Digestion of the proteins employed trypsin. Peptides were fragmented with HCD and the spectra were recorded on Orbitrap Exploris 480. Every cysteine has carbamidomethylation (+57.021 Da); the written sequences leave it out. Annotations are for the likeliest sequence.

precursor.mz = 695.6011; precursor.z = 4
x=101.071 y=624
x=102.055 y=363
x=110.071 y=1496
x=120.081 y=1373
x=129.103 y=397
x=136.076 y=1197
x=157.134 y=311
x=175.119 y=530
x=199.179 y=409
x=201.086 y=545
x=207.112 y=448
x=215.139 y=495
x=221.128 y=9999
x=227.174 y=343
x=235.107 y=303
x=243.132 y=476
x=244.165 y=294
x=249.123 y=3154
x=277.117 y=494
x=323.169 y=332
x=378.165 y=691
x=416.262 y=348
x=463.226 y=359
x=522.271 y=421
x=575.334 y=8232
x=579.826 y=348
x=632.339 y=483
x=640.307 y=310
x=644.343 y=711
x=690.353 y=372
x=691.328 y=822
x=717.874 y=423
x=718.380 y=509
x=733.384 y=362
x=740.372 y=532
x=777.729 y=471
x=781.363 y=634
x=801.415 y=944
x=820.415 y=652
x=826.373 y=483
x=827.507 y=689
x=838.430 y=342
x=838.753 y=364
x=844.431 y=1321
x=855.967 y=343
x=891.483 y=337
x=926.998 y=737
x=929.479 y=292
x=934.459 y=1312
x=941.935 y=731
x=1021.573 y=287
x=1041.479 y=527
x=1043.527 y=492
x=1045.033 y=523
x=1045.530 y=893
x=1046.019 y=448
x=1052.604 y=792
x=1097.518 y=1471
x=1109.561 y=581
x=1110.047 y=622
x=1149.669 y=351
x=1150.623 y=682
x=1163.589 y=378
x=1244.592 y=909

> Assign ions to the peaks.
221.128 = a2+, 249.123 = b2+, 110.071 = H immonium, 1097.518 = y9+, 120.081 = F immonium, 844.431 = y22+++, 934.459 = y8+, 136.076 = Y immonium, 801.415 = y21+++, 1244.592 = y10+, 1045.530 = y18++ M+1, 691.328 = b6+, 378.165 = b3+, 820.415 = y7+, 101.071 = Q immonium, 1109.561 = y19++, 201.086 = EA internal, 175.119 = y1+, 1045.033 = y18++, 215.139 = LE-CO internal, 277.117 = FE internal, 632.339 = y5+, 243.132 = LE internal, 777.729 = y20+++, 102.055 = E immonium, 733.384 = y6+, 416.262 = y3+

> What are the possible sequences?
TFEALEGANRPIVHFYNSTSELQR
Probability correct: 0.99

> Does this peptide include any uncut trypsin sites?
No site was missed.

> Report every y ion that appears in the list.
y1, y3, y5, y6, y7, y8, y9, y10, y18, y19, y20, y21 and y22.